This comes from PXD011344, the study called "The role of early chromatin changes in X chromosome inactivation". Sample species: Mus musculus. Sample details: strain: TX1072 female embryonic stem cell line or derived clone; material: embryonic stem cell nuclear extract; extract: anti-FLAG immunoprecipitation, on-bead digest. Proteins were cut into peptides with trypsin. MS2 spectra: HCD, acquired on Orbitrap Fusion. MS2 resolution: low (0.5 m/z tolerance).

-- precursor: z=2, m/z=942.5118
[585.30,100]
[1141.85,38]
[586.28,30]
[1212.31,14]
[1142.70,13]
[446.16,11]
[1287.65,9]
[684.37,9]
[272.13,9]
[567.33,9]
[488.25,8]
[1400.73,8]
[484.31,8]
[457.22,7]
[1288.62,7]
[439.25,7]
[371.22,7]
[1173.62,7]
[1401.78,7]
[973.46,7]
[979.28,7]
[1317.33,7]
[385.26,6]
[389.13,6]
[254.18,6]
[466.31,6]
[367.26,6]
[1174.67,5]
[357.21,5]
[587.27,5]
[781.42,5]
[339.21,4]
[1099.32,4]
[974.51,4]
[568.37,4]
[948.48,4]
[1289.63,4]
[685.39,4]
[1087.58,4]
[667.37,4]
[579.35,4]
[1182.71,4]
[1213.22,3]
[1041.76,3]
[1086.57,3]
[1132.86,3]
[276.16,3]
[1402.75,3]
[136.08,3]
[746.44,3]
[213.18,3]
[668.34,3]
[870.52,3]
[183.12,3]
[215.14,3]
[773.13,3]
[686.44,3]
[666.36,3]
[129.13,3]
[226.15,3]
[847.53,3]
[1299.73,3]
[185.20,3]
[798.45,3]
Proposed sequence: LGTLVLNSLCSVVPPDEK
Chance of being right: 0.99
PTMs: none | Calculated monoisotopic mass: 1883.0074 Da | Mass error: +0.9 ppm | Intensity explained: 61% | Backbone bonds with an ion: 12 of 17 | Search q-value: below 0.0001 | Source protein: Unconventional myosin-X (Myo10, F8VQB6) | Neutral mass: 1883.009 Da | Residues the ladder does not order: L1-T3, S11-V12, P15-D16, E17-K18
Fragment annotation: 129.13 y1-H2O, 254.18 b3-H2O, 272.13 b3, 276.16 y2, 357.21 a4, 367.26 b4-H2O, 385.26 b4, 466.31 b5-H2O, 484.31 b5, 488.25 y4, 567.33 y5-H2O, 579.35 b6-H2O, 585.30 y5, 586.28 y5 13C, 666.36 y6-H2O, 667.37 y6-NH3, 684.37 y6, 685.39 y6 13C, 781.42 b8-NH3, 798.45 b8, 870.52 y8, 973.46 y9, 974.51 y9 13C, 1086.57 y10, 1173.62 y11, 1174.67 y11 13C, 1182.71 b12-H2O, 1287.65 y12, 1288.62 y12 13C, 1299.73 b13, 1400.73 y13, 1401.78 y13 13C